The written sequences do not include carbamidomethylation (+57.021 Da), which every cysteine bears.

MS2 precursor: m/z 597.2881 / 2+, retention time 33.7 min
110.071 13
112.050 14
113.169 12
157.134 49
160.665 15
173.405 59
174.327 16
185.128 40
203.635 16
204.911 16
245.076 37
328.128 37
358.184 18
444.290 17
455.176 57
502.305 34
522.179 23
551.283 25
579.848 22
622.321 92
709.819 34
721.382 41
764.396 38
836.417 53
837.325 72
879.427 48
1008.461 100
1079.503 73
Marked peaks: y5 = 551.28, y6 +A = 622.32, y7 +V = 721.38, y8 +D = 836.42, b2 +ED = 245.08, b4-H2O = 455.18
Match: EDLDVAEAFGK
Posterior probability: 99%
Runners-up: none found
Modifications: none
Error: +0.4 ppm
Taxon: Ferrimicrobium acidiphilum
Precursor neutral mass: 1192.562 Da
Probably co-isolated: IAEDFDVEVR/2 at m/z 596.80, with b2 = 185.13, y6 = 764.40, y7 = 879.43, y8 = 1008.46, y9 = 1079.50

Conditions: Origin (species): Ferrimicrobium acidiphilum DSM 19497. Proteins were cut into peptides with trypsin. Fragmentation: HCD; instrument: Orbitrap Fusion.